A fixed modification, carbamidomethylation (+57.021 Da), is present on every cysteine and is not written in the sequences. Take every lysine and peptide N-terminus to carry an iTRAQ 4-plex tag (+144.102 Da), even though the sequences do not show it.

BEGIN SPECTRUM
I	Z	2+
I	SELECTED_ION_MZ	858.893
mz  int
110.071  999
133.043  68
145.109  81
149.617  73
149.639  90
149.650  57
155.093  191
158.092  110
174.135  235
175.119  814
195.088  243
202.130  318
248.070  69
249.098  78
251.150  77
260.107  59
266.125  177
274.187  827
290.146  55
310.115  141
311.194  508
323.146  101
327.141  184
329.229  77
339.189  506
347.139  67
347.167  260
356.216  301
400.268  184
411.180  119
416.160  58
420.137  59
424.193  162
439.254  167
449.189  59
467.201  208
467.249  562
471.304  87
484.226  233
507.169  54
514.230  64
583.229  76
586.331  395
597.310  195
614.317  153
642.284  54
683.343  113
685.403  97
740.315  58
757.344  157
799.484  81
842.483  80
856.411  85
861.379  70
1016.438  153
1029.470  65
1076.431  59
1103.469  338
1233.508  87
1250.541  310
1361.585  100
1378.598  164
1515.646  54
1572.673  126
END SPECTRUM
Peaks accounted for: 175.119: y1 +R, 290.146: y2 +D, 347.167: y3 +G, 484.226: y4 +H, 597.310: y5 +L, 757.344: y6 +C, 856.411: y7 +V, 1016.438: y8 +C, 1103.469: y9 +S, 1250.541: y10 +F, 1378.598: y11 +Q, 1515.646: y12 +H, 202.130: b1 +G, 339.189: b2 +H, 467.249: b3 +Q, 614.317: b4 +F, 861.379: b6 +SC, 158.092: y1-NH3, 467.201: y4-NH3, 740.315: y6-NH3, 1233.508: y10-NH3, 683.343: b5-H2O, 174.135: a1, 311.194: a2, 439.254: a3, 195.088: int. HG, 248.070: int. SC, 251.150: int. LH, 260.107: int. CV, 266.125: int. HQ, 310.115: int. HGD, 347.139: int. SCV, 411.180: int. CLH, 420.137: int. CVC, 507.169: int. SCVC, 110.071: immonium H, 133.043: immonium C(cam), 145.109: whole tag
Candidate peptides:
#1 GHQFSCVCLHGDR, near certain
Chemical formula: C68[13C]3H109N24[15N]O21S2 | Backbone bonds with an ion: 12 of 12 | Species: Mus musculus | Neutral mass: 1715.771 Da | Stretches of unproven order: none

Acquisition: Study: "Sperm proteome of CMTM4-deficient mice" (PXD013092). The sample comes from Mus musculus. Enzyme used for proteolysis: trypsin. The data come from Q Exactive.